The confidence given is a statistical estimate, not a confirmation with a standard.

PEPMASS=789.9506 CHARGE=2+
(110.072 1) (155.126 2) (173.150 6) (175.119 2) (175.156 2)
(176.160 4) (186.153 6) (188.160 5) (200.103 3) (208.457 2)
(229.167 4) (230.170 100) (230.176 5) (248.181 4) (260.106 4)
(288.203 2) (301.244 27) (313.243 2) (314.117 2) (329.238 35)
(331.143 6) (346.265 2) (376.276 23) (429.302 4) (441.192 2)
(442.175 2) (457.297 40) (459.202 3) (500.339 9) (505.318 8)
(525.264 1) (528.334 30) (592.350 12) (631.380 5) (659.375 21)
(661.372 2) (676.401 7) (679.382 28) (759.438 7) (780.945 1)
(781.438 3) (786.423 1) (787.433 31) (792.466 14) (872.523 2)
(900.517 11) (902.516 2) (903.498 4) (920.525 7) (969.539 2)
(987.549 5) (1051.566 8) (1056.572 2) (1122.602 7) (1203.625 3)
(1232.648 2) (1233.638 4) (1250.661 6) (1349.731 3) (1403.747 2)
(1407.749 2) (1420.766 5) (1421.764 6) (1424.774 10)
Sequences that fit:
1. [TMT6plex]-VQAMQISSEK[TMT6plex] 0.99
Modifications: a TMT 6/10/11-plex tag on the N-terminus and a TMT 6/10/11-plex tag on K10 | Chemical formula: C62[13C]8H121N15[15N]2O21S | Error: +0.9 ppm | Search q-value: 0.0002 | Protein: Protein CDV3 homolog (CDV3, Q9UKY7) | Measured neutral mass: 1577.887 Da
Marked peaks: {"376.276": "y1", "505.318": "y2", "592.350": "y3", "679.382": "y4", "792.466": "y5", "920.525": "y6", "1051.566": "y7", "1122.602": "y8", "1250.661": "y9", "329.238": "b1", "457.297": "b2", "528.334": "b3", "659.375": "b4", "787.433": "b5", "900.517": "b6", "987.549": "b7", "1203.625": "b9", "661.372": "y4-H2O", "902.516": "y6-H2O", "903.498": "y6-NH3", "1232.648": "y9-H2O", "1233.638": "y9-NH3", "969.539": "b7-H2O", "1056.572": "b8-H2O", "301.244": "a1", "429.302": "a2", "500.339": "a3", "631.380": "a4", "759.438": "a5", "872.523": "a6", "780.945": "prec-H2O 2+", "781.438": "prec-NH3 2+", "200.103": "internal-QA", "260.106": "internal-MQ", "331.143": "internal-QAM", "459.202": "internal-QAMQ", "230.170": "tag ion"}

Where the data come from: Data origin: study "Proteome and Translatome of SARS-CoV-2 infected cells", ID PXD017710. The sample was prepared from Homo sapiens. Human cells were infected with SARS-CoV-2 and their proteome and translatome were profiled at 2, 6, 10 and 24 hours after infection. Samples were multiplexed with TMT labelling, with a bridge channel of control sample, and the pooled multiplex was fractionated by high-pH reversed-phase chromatography. The protease used was trypsin. Mass spectrometer Q Exactive HF, fragmentation HCD.